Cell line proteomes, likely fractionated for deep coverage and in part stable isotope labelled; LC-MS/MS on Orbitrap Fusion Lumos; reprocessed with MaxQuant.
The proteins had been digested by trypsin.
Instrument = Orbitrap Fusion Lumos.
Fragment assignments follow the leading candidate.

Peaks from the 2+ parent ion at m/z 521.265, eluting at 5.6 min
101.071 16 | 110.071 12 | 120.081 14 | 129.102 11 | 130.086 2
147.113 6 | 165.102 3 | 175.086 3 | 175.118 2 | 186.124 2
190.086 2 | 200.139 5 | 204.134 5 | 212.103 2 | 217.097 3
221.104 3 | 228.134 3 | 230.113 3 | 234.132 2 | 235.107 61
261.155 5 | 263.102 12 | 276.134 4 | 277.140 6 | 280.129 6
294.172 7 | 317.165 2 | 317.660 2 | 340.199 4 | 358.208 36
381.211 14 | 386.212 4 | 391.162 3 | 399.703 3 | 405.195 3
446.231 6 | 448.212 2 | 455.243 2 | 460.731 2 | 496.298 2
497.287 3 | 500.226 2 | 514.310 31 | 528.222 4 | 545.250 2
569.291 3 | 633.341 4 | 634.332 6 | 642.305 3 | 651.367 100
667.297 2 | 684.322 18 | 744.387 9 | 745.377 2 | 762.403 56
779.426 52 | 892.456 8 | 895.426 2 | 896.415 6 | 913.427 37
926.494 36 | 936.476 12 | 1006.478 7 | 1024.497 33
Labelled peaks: 147.11 -> y1 +K | 204.13 -> y2 +G | 261.16 -> y3 +G | 358.21 -> y4 +P | 514.31 -> y5 +R | 651.37 -> y6 +H | 779.43 -> y7 +Q | 926.49 -> y8 +F | 263.10 -> b2 +DF | 391.16 -> b3 +Q | 528.22 -> b4 +H | 684.32 -> b5 +R | 448.21 -> b8²⁺ +PGG | 129.10 -> y1-H2O | 130.09 -> y1-NH3 | 186.12 -> y2-H2O | 340.20 -> y4-H2O | 497.29 -> y5-NH3 | 762.40 -> y7-NH3 | 667.30 -> b5-NH3 | 235.11 -> a2 | 500.23 -> a4 | 212.10 -> internal PGG | 276.13 -> internal FQ | 569.29 -> internal FQHR | 101.07 -> imm Q | 110.07 -> imm H | 120.08 -> imm F
Best candidate: DFQHRPGGK
Confidence: 99%
Modifications: none
Calculated monoisotopic mass: 1040.5152 Da
Intensity explained: 70%
Order not shown by the fragments: none